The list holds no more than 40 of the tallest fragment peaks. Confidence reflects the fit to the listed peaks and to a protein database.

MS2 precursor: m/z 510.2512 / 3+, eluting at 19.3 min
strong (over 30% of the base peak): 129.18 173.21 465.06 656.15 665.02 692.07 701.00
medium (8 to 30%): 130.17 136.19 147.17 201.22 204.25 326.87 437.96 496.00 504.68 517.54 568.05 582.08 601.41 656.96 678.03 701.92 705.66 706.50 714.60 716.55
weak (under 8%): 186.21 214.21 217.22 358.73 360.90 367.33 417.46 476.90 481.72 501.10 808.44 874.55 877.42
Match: TVERDFEREYGK
ID confidence: 0.99
Mods: none
Calculated monoisotopic mass: 1527.7318 Da
Precursor mass error: +0.0 ppm
Matched intensity: 60%
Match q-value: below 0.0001
Organism: Homo sapiens
Stretches of unproven order: E3-D5, F6-E7
Ion assignments:
y1 147.17
y2 204.25
y3 367.33
y5²⁺ 326.87
y7²⁺ 465.06
y10²⁺ 665.02
y11²⁺ 714.60
y11³⁺ 476.90
b2 201.22
b5 601.41
b7 877.42
b8²⁺ 517.54
b9²⁺ 582.08
b11²⁺ 692.07
y1-H2O 129.18
y2-H2O 186.21
y11-H2O²⁺ 705.66
a2 173.21
prec-H2O³⁺ 504.68
imm(Y) 136.19

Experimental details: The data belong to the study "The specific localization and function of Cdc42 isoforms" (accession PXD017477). Biological source: Homo sapiens. GFP-Trap pull-down from transfected HEK cell lysates, on-bead trypsin/LysC digestion, C18 StageTip desalting; nanoLC C18 50 cm, 100 min gradient, Orbitrap Fusion with HCD and ion-trap MS/MS; Sequest HT/Proteome Discoverer search results (.msf). Sample details: strain: HEK; material: cell lysate; extract: GFP-Trap immunoprecipitation, on-bead trypsin/LysC digest; time: 2 days after transfection. The digestion used trypsin. Mass spectrometer Orbitrap Fusion, fragmentation HCD. MS2 resolution: low (0.5 m/z tolerance).